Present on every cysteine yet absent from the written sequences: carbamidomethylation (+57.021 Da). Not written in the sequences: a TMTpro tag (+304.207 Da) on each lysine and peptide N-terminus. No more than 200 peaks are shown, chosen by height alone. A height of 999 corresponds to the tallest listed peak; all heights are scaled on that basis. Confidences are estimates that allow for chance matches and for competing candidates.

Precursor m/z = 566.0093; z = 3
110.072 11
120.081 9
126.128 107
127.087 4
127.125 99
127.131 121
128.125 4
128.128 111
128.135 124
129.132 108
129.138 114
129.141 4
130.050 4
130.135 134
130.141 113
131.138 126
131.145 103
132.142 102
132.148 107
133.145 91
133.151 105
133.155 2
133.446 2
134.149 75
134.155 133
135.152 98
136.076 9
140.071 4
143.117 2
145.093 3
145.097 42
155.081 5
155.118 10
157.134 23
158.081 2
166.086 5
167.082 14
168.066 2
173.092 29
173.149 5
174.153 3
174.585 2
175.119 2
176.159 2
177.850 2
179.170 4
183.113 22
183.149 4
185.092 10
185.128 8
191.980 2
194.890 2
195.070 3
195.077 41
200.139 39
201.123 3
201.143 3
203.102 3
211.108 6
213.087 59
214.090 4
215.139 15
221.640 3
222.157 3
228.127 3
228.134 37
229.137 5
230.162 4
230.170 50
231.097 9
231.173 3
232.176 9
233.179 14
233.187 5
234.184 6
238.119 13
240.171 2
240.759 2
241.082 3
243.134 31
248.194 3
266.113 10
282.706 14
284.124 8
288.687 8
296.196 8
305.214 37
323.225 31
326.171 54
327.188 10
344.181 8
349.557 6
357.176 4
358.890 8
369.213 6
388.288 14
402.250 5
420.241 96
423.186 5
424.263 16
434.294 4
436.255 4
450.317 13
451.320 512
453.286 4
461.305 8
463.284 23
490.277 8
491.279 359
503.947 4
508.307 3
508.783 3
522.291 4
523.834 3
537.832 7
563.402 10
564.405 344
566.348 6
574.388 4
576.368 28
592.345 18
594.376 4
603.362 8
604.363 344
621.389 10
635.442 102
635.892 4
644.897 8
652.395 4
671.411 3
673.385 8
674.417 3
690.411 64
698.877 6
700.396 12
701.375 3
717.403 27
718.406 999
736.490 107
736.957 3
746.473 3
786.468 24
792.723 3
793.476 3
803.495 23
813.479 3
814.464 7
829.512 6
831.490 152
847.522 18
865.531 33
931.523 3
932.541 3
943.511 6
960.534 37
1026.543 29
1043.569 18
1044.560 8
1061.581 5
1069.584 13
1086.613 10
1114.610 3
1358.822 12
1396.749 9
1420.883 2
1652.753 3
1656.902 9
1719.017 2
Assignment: DALNIETAIK (very strong, 99%)
Monoisotopic mass: 1695.0064 Da; Bond coverage: 9 of 9; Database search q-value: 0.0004; Order taken from the database: none
Ions assigned:
126.128,reporter
127.125,reporter
127.131,reporter
128.125,reporter
128.128,reporter
128.135,reporter
129.132,reporter
129.138,reporter
129.141,reporter
130.135,reporter
130.141,reporter
131.138,reporter
131.145,reporter
132.142,reporter
132.148,reporter
133.145,reporter
133.151,reporter
133.155,reporter
134.149,reporter
134.155,reporter
135.152,reporter
145.097,internal TA-CO
155.081,internal TA-H2O
157.134,internal AL-CO
173.092,internal TA
185.128,internal AL
200.139,internal LN-CO
201.143,internal LN-CO M+1
203.102,internal ET-CO
213.087,internal ET-H2O
214.090,internal ET-H2O M+1
215.139,internal IE-CO
228.134,internal LN
229.137,internal LN M+1
231.097,internal ET
243.134,internal IE
282.706,y2^2
305.214,intact tag
326.171,internal IET-H2O
344.181,internal IET
357.176,internal NIE
420.241,b1
424.263,y5-H2O^2
434.294,y1-NH3
451.320,y1
463.284,a2
491.279,b2
537.832,y7-H2O^2
564.405,y2
576.368,a3
594.376,y8-H2O^2
604.363,b3
635.442,y3
690.411,a4
700.396,b4-H2O
701.375,b4-NH3
718.406,b4
736.490,y4
803.495,a5
813.479,b5-H2O
814.464,b5-NH3
831.490,b5
847.522,y5-H2O
865.531,y5
932.541,a6
943.511,b6-NH3
960.534,b6
1043.569,b7-H2O
1061.581,b7
1114.610,b8-H2O

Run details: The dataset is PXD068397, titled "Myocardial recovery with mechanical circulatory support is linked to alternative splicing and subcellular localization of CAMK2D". This one is from Homo sapiens. Heart tissue reduced/alkylated (TCEP, chloroacetamide), SP3 Lys-C/trypsin digestion, TiO2 then Fe-NTA phosphopeptide enrichment, TMTpro labelling, high-pH reversed-phase fractionation into 12 fractions, nanoLC C18 on Q Exactive HF-X, DDA top15 HCD. Protein cleavage by trypsin. Instrument used: Q Exactive HF-X. Processing: isotope clusters collapsed and converted to charge 1; other peaks left as measured.